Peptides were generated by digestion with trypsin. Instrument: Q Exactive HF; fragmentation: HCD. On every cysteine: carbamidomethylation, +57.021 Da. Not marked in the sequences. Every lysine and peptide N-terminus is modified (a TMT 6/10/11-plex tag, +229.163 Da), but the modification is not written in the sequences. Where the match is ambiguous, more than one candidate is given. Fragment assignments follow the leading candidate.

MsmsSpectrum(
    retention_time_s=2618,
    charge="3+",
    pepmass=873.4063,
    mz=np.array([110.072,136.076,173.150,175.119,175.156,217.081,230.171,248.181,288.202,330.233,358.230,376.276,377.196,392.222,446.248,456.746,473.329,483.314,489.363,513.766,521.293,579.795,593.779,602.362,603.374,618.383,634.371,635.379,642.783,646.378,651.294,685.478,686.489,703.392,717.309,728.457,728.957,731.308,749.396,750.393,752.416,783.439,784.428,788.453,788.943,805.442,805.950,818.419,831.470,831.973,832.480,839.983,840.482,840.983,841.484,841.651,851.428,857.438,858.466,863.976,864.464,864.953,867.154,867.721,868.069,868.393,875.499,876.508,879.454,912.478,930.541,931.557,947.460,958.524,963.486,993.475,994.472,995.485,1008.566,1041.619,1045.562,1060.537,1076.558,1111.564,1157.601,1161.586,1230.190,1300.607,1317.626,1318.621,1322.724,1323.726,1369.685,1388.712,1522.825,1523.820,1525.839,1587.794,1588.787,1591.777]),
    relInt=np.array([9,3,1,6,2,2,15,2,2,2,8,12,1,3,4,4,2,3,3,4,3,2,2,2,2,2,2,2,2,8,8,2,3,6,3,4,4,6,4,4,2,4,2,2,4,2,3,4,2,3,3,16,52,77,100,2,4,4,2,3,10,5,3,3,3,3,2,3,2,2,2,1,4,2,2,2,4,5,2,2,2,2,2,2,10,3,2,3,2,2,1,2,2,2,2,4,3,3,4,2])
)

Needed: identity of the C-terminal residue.
R (arginine).

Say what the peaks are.
175.119 → y1
288.202 → y2
703.392 → y6
818.419 → y7
947.460 → y8
1060.537 → y9
1157.601 → y10
1317.626 → y11
483.314 → b3
646.378 → b4
783.439 → b5
392.222 → b5^2
912.478 → b6
456.746 → b6^2
513.766 → b7^2
593.779 → b8^2
651.294 → b9^2
731.308 → b10^2
1300.607 → y11-NH3
642.783 → b9-NH3^2
618.383 → a4
867.721 → precursor-NH3^3
110.072 → imm. H
136.076 → imm. Y
230.171 → whole tag
1318.621 → y11 isotope

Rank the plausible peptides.
GPVYHENCDCPLEDSAAWLR (0.99)